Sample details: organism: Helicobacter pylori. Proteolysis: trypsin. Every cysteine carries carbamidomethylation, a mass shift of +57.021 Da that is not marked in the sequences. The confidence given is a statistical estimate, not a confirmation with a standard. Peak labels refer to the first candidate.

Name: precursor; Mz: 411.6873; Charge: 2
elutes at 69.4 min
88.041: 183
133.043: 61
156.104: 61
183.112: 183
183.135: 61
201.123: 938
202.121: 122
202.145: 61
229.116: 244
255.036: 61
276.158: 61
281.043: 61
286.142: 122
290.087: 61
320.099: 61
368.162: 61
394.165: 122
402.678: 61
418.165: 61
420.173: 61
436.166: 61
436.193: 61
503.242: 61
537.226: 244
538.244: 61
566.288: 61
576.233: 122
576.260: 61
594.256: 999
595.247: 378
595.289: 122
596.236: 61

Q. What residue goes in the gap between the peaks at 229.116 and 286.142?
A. gap=57.026; residue=glycine (G); residue mass=57.021

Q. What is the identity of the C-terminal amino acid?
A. Lysine, K.

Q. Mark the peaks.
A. 276.158: y(2) +EK; 436.193: y(3) +C; 537.226: y(4) +T; 594.256: y(5) +G; 229.116: b(2) +DI; 286.142: b(3) +G; 418.165: y(3)-H2O; 576.233: y(5)-H2O; 88.041: a(1); 201.123: a(2); 402.678: p-H2O²⁺; 290.087: int. CE; 133.043: imm. C(cam)

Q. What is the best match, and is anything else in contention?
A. DIGTCEK (0.98)

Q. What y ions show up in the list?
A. y2, y3, y4 and y5.

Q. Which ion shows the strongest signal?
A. Ion: y(5). m/z: 594.256. Corresponds to the last 5 residues (GTCEK), charge 1+.

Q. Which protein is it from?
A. Bifunctional DNA-directed RNA polymerase subunit beta-beta' (rpoBC, O25806, Helicobacter pylori), residues 1461 to 1467.